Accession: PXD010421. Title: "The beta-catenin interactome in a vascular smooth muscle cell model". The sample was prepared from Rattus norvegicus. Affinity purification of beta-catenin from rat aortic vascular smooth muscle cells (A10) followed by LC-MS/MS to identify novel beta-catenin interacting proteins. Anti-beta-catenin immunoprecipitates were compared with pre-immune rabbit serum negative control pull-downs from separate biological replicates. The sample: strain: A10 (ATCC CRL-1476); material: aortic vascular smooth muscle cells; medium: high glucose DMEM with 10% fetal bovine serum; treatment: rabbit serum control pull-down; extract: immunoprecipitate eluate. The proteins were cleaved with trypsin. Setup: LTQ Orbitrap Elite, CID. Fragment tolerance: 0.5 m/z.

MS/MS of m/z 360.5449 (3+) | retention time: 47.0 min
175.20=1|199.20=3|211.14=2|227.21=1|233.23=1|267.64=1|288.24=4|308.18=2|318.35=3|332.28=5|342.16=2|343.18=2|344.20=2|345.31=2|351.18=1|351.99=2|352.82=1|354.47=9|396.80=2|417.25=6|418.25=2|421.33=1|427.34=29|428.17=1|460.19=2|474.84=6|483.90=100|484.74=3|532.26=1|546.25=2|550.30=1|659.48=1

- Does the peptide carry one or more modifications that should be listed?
  Reportable modification: yes; carbamidomethylation on H3.

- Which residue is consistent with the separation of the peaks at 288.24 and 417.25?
  Gap 129.01: glutamate (E), residue mass 129.04.

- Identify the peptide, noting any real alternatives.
  1. LLH[Carbamidomethyl]IEELR [0.90]

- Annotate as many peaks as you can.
  - 483.90: y7++
- 427.34: y6++
- 354.47: parent-H2O+++
- 417.25: y3+
- 474.84: y7-H2O++
- 332.28: b5++
- 288.24: y2+
- 199.20: a2+
- 396.80: b6++

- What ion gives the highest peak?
  Assignment for m/z 483.90: y7++, i.e. the last 7 residues (LHIEELR), charge 2+.

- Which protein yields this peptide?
  RNA transcription, translation and transport factor protein (Rtraf, Q6QI16), residues 258 to 265; number of other genes with the same peptide: 1.

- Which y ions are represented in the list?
  y2, y3, y6 and y7.

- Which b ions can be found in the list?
  b5 and b6.